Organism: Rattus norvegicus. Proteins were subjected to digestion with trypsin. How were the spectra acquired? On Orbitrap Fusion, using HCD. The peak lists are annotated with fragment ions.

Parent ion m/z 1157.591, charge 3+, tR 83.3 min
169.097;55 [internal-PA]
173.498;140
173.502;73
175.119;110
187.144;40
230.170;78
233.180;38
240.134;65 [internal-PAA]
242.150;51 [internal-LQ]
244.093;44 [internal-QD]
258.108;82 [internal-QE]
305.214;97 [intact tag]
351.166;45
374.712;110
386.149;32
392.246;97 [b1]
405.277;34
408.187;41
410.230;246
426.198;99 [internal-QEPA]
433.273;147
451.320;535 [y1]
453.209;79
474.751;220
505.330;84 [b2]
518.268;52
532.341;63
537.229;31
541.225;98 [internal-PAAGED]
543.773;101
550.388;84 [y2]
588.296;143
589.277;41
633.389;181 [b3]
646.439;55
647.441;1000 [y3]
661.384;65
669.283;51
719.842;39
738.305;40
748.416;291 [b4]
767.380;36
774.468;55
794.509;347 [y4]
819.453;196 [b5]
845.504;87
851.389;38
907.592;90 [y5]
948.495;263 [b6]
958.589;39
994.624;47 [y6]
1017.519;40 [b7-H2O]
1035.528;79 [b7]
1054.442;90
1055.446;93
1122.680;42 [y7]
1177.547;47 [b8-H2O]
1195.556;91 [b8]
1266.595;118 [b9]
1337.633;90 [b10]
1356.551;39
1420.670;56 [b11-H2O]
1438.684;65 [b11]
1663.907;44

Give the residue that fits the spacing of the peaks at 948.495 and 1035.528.
The step is 87.033; serine (S) has residue mass 87.032 and matches it.

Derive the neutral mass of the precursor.
The calculation (m/z − 1.00728) × 3 returns 3469.751 Da.

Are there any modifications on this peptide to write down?
Yes: a TMTpro tag on the N-terminus, carbamidomethylation on C8 and a TMTpro tag on K27.

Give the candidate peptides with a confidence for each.
(tmtpro)-SLQDAESC(cam)AATLQEPAAGEDQSLFPVK(tmtpro) (99%)

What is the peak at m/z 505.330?
That's b2 at m/z 505.330, in other words the first 2 residues (SL), charge 1+.

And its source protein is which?
CRACD like (Cracdl, A0A8I6AQQ3), residues 851 to 877; the same sequence is also encoded elsewhere (other genes: 1).